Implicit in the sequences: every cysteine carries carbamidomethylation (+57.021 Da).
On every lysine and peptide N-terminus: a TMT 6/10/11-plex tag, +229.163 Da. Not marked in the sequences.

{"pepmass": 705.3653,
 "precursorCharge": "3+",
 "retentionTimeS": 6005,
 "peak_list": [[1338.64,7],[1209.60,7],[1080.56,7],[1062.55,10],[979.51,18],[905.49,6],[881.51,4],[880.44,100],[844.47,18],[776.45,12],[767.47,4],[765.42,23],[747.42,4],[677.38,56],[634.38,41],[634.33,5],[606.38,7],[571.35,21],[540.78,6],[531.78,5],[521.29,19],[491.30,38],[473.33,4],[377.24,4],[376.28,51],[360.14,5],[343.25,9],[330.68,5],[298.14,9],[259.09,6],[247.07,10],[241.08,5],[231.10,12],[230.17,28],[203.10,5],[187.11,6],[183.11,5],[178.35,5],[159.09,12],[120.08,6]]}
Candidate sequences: {"FGSLMDVTEEVWDK": "tentative", "FGSIMDVTEEVWDK": "tentative"}
These differ only by I and L, which have the same mass.
Assigned peaks for the leading candidate: 120.08: immonium F | 159.09: immonium W | 203.10: internal-TE-CO | 230.17: whole tag | 231.10: internal-TE | 241.08: internal-EE-H2O | 247.07: internal-MD | 259.09: internal-EE | 330.68: y3-NH3++ | 360.14: internal-TEE | 376.28: y1+ | 377.24: b1+ | 491.30: y2+ | 521.29: b3+ | 606.38: a4+ | 634.38: b4+ | 677.38: y3+ | 765.42: b5+ | 776.45: y4+ | 880.44: b6+ | 905.49: y5+ | 979.51: b7+ | 1062.55: b8-H2O+ | 1080.56: b8+ | 1209.60: b9+ | 1338.64: b10+

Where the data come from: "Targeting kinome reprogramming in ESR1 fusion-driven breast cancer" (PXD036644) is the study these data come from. Species in the dataset: Homo sapiens and Mus musculus. Conditions of this sample: material: patient-derived xenograft tumor; clinical group: ER-positive breast cancer; fraction: 04. Enzyme: trypsin. Fragment spectra were generated by HCD and measured on LTQ Orbitrap.